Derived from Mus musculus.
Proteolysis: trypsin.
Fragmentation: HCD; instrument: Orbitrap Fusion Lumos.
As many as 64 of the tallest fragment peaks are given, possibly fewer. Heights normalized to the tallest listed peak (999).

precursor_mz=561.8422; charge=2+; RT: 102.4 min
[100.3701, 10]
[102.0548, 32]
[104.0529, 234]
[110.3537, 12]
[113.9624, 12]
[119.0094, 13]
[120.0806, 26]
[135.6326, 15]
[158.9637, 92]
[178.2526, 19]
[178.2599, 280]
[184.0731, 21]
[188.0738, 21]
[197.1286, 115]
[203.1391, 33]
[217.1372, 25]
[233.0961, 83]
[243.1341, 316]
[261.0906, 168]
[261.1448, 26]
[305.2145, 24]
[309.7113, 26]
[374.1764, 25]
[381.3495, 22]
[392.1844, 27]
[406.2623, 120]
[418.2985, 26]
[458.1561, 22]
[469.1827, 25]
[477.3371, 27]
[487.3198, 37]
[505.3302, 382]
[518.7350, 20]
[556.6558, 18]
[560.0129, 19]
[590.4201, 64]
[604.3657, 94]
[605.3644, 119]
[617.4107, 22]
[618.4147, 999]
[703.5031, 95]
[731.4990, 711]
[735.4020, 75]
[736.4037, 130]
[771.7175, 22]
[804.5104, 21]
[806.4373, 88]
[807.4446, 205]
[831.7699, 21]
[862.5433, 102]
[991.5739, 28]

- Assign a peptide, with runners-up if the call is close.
  1. [+304.2071]-TVLIMEL [99%]

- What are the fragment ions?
  102.0548: imm(E)
104.0529: imm(M)
233.0961: internal ME-CO
243.1341: y2-H2O
261.0906: internal ME
261.1448: y2
305.2145: whole tag
374.1764: y3-H2O
392.1844: y3
406.2623: b1
477.3371: a2
487.3198: b2-H2O
505.3302: b2
590.4201: a3
618.4147: b3
703.5031: a4
731.4990: b4
862.5433: b5
991.5739: b6

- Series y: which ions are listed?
  y2 and y3.

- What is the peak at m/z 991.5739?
  The signal at m/z 991.5739 is annotated b6: the first 6 residues (TVLIME), charge 1+.

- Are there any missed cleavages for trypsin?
  None.

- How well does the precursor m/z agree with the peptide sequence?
  The error is +0.7 ppm relative to the theoretical m/z of 561.8418.